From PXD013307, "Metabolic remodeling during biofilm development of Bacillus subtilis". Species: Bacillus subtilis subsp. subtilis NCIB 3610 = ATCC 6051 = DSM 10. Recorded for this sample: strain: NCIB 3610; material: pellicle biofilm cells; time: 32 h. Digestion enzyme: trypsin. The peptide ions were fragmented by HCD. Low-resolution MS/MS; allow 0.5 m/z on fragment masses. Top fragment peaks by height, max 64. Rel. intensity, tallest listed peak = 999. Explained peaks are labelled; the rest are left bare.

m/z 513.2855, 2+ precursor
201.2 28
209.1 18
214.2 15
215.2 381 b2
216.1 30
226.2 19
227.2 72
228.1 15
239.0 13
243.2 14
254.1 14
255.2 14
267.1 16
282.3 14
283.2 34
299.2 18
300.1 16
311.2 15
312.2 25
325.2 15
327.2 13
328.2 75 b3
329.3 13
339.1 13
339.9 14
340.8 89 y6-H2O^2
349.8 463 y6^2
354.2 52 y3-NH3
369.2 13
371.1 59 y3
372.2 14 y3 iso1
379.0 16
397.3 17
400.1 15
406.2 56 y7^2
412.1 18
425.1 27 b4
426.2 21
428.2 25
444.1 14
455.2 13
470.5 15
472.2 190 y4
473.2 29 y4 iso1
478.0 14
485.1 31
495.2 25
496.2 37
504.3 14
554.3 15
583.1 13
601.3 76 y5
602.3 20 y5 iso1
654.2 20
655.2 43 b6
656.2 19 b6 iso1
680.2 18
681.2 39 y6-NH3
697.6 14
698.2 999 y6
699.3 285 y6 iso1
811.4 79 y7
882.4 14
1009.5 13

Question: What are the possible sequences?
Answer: DVIPETPVR
Estimated probability: 0.99